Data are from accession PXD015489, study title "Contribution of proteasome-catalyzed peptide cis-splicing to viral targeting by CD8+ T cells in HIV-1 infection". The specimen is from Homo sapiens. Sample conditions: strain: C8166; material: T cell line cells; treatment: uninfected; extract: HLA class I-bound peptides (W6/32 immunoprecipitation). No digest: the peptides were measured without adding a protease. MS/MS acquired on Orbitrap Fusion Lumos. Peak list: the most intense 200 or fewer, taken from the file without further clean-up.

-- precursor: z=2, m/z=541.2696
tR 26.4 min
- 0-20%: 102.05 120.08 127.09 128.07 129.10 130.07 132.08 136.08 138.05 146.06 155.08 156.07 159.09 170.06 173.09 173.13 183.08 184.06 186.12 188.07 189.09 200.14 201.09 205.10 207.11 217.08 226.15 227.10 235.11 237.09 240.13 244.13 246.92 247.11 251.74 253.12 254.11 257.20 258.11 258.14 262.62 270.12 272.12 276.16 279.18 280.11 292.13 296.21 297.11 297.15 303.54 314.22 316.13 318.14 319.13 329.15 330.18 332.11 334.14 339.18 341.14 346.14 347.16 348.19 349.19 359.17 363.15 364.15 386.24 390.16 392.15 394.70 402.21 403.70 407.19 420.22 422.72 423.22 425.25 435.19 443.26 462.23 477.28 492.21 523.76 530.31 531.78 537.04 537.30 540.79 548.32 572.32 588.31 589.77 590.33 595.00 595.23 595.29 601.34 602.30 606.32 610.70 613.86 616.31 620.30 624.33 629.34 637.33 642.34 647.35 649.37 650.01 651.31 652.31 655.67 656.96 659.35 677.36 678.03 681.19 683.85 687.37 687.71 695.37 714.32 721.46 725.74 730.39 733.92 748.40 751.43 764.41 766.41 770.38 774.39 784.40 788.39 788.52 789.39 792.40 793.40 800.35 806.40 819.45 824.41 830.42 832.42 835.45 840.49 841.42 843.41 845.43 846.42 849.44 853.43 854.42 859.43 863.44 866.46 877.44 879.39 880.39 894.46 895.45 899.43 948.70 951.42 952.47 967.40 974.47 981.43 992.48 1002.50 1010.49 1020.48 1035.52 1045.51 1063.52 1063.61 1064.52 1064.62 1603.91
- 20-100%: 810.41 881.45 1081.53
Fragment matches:
| m/z | ion |
|---|---|
| 205.10 | y1 +W |
| 334.14 | y2 +E |
| 462.23 | y3 +K |
| 590.33 | y4 +K |
| 647.35 | y5 +G |
| 810.41 | y6 +Y |
| 881.45 | y7 +A |
| 1010.49 | y8 +E |
| 201.09 | b2 +AE |
| 272.12 | b3 +A |
| 435.19 | b4 +Y |
| 492.21 | b5 +G |
| 620.30 | b6 +K |
| 748.40 | b7 +K |
| 877.44 | b8 +E |
| 316.13 | y2-H2O |
| 572.32 | y4-H2O |
| 629.34 | y5-H2O |
| 792.40 | y6-H2O |
| 863.44 | y7-H2O |
| 992.48 | y8-H2O |
| 183.08 | b2-H2O |
| 254.11 | b3-H2O |
| 602.30 | b6-H2O |
| 730.39 | b7-H2O |
| 859.43 | b8-H2O |
| 173.09 | a2 |
| 244.13 | a3 |
| 407.19 | a4 |
| 849.44 | a8 |
| 1081.53 | parent |
| 186.12 | internal-GK |
| 207.11 | internal-AY-CO |
| 235.11 | internal-AY |
| 240.13 | internal-KE-H2O |
| 257.20 | internal-KK |
| 258.14 | internal-KE |
| 292.13 | internal-AYG |
| 314.22 | internal-GKK |
| 346.14 | internal-EAY-H2O |
| 349.19 | internal-YGK |
| 364.15 | internal-EAY |
| 386.24 | internal-KKE |
| 420.22 | internal-AYGK |
| 443.26 | internal-GKKE |
| 477.28 | internal-YGKK |
| 102.05 | imm(E) |
| 136.08 | imm(Y) |
| 159.09 | imm(W) |
Top candidate: AEAYGKKEW
Est. probability: 99%
Modifications: none
Calculated mass: 1080.5240 Da
Bond coverage: 8 of 8
Protein: 5'-nucleotidase domain-containing protein 1 (NT5DC1, Q5TFE4)
Protein positions: 100-108
Measured neutral mass: 1080.525 Da